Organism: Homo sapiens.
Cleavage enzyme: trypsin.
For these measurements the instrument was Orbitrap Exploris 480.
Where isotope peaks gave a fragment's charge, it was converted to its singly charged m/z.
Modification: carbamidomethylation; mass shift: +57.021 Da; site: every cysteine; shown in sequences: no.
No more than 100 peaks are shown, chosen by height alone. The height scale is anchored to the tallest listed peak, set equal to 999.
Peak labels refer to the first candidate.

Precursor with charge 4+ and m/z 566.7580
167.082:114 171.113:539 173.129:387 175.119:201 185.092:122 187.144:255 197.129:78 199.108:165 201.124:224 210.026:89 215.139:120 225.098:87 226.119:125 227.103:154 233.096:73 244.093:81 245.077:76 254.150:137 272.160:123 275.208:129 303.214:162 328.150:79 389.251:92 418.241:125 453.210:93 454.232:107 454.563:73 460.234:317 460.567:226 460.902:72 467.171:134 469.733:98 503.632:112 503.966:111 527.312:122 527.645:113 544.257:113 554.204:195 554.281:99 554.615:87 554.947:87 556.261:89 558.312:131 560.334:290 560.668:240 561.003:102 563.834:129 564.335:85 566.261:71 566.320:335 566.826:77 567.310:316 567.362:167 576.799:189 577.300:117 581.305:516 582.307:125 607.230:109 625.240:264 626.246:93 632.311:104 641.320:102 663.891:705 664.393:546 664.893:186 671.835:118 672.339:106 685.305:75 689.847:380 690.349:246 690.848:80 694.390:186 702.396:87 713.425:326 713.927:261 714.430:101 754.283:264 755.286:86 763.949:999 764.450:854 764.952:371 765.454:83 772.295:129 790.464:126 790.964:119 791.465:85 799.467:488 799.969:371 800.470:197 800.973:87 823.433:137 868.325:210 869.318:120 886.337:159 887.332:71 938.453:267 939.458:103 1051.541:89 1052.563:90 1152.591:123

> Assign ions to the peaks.
303.214 y2 +RK, 418.241 y3 +N[Deamidated], 581.305 y4 +Y, 694.390 y5 +I, 823.433 y6 +E, 938.453 y7 +D, 469.733 y7^2, 1051.541 y8 +L, 1152.591 y9 +T, 576.799 y9^2, 641.320 y10^2 +E, 689.847 y11^2 +P, 460.234 y11^3, 772.295 b7, 886.337 b8 +N, 632.311 y10-18^2, 467.171 b4-18, 554.204 b5-18, 625.240 b6-18, 754.283 b7-18, 868.325 b8-18, 233.096 a2, 328.150 PET internal, 556.261 PETLD internal, 685.305 PETLDE internal, 460.567 y11^3+i, 460.902 y11^3+2i, 577.300 y9^2+i, 582.307 y4+i, 626.246 b6-18+i, 690.349 y11^2+i, 690.848 y11^2+2i, 755.286 b7-18+i, 939.458 y7+i

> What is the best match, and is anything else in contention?
EMSHSAENPETLDEIYN[Deamidated]RK
Posterior probability: 99%

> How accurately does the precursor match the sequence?
Computed m/z 566.7588, giving -1.5 ppm error.